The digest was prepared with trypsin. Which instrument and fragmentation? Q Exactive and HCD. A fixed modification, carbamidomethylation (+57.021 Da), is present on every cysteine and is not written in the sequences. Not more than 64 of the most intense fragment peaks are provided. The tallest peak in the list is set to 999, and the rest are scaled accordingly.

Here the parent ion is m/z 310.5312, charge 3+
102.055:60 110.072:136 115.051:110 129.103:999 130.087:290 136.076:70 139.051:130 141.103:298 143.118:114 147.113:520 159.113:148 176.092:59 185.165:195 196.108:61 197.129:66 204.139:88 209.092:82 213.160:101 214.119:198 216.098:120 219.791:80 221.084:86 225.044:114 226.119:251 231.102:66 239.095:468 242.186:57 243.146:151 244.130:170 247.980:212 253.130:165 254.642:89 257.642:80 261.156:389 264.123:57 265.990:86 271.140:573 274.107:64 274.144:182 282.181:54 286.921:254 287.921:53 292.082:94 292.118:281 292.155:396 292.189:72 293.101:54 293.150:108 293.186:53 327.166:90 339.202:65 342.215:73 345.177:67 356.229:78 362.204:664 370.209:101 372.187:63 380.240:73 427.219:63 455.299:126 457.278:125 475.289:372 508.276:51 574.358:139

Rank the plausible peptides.
  LK[GG]VLTNK | very strong, 99%

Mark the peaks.
y1-H2O 129.103, y1-NH3 130.087, y1 147.113, y2-H2O 243.146, y2-NH3 244.130, y2 261.156, b2-NH3 339.202, y3-NH3 345.177, b2 356.229, y3 362.204, b3 455.299, y4-H2O 457.278, y4 475.289, y5 574.358

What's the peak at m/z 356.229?
m/z 356.229 is assigned as b2, that is, the first 2 residues (LK), charge 1+.

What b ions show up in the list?
b2 and b3.

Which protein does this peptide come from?
Glutaredoxin-3 (GLRX3, O76003), residues 239 to 245.